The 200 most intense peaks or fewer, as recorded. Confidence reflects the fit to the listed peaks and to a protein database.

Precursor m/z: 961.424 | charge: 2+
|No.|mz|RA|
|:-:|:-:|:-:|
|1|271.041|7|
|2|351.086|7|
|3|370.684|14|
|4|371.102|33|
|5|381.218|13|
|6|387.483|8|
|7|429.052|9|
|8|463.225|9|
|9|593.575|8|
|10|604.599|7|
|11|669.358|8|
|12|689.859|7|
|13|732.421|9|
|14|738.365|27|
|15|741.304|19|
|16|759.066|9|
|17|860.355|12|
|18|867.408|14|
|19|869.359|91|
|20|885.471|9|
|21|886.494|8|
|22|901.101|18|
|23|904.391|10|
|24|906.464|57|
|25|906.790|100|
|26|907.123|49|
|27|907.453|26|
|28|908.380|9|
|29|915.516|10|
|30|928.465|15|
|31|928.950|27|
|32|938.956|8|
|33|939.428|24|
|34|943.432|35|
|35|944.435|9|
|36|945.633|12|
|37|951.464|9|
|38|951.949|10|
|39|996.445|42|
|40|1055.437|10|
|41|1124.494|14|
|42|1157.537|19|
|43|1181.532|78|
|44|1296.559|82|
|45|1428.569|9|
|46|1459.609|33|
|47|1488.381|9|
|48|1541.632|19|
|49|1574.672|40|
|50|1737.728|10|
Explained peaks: 381.218 = y3 +SFK, 738.365 = y6 +DEL, 867.408 = y7 +Q[+0.9840], 996.445 = y8 +E, 1124.494 = y9 +Q, 1181.532 = y10 +G, 1296.559 = y11 +D, 1459.609 = y12 +Y, 1574.672 = y13 +D, 1737.728 = y14 +Y, 869.359 = y14++, 463.225 = b4, 741.304 = b6 +YD, 1055.437 = b9 +GQE, 1428.569 = b12 +Q[+0.9840]DE, 1541.632 = b13 +L, 860.355 = y14-H2O++, 908.380 = b8-H2O
Suggested sequence: ALYDYDGQEQ[+0.9840]DELSFK, 99%
Modified residues: deamidation on Q10; Calculated monoisotopic mass: 1920.8265 Da; Explained intensity: 47%; Stretches of unproven order: A1-L2, D11-E12, S14-K16

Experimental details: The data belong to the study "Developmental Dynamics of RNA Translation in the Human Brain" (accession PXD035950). In terms of species, the sample is from Homo sapiens. Experimental condition: material: cerebral cortex; time: adult. Cleaved with trypsin. The instrument in this experiment was LTQ Orbitrap Velos; ions were fragmented by CID.